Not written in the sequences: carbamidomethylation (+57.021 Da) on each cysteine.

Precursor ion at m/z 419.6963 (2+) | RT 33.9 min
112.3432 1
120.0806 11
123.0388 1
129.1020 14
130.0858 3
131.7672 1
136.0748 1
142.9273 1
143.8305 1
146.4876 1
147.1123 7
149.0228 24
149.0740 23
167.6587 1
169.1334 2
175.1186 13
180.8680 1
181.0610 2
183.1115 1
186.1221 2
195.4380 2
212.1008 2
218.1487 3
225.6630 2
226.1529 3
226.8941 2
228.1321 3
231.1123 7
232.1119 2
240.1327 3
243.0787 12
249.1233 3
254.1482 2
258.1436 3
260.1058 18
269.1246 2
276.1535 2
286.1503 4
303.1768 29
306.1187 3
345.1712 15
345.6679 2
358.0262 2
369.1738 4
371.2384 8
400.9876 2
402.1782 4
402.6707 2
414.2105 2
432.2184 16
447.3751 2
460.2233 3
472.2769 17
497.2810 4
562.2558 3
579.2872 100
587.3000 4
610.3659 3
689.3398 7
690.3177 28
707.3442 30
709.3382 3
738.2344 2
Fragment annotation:
175.12,y1+
303.18,y2+
432.22,y3+
579.29,y4+
707.34,y5+
260.11,b2+
286.15,y2-NH3+
414.21,y3-H2O+
562.26,y4-NH3+
689.34,y5-H2O+
690.32,y5-NH3+
345.17,y5-H2O++
243.08,b2-NH3+
232.11,a2+
120.08,immonium F
Candidates, best first:
- MQFEQR, 99%
Error: -2.7 ppm; Bond coverage: 5 of 5; Protein: Nexilin (NEXN, Q0ZGT2); Residues: 540-545; Measured neutral mass: 837.378 Da; Residues whose order the peaks leave open: none

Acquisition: The sample material stems from Homo sapiens. Digestion enzyme: trypsin. The fragmentation method was HCD.